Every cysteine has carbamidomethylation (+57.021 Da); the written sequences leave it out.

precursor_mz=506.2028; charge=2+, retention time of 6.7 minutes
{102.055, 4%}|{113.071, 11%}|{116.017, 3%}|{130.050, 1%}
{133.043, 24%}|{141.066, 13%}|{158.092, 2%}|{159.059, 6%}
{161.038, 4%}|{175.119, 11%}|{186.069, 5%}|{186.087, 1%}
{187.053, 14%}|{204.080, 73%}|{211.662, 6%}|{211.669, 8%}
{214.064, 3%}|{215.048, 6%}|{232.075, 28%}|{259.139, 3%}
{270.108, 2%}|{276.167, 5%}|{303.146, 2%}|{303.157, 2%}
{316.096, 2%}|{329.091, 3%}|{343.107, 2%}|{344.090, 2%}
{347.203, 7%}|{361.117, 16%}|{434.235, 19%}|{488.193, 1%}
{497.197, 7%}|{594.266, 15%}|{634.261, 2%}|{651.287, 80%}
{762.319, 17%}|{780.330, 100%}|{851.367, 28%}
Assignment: CAEGCSATR (confident)
Modified residues: only the fixed ones | Elemental formula: C36H62N14O16S2 | Calculated monoisotopic mass: 1010.3910 Da | Precursor mass error: +0.1 ppm | Backbone bonds with an ion: 8 of 8 | Source protein: Vitellogenin 3 (VTG3, A0A8V0ZF17) | Protein positions: 1630-1638 | Protein's organism: Gallus gallus
Fragment ions:
175.119: y1
276.167: y2
347.203: y3
434.235: y4
594.266: y5
651.287: y6
780.330: y7
851.367: y8
232.075: b2
361.117: b3
158.092: y1-NH3
259.139: y2-NH3
634.261: y6-NH3
762.319: y7-H2O
214.064: b2-H2O
343.107: b3-H2O
133.043: a1
204.080: a2
497.197: p-H2O²⁺
102.055: imm E

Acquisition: Extraction in GuHCl/TCEP/CAA/Tris buffer at 80 °C, LysC and trypsin digestion, C18 stage-tip cleanup; nanoLC-MS/MS on Orbitrap (Q Exactive HF/HF-X), data-dependent top-10 HCD, positive mode. The sample: material: paint reconstruction (mock-up). Proteins were cut into peptides with trypsin. Acquired with HCD fragmentation.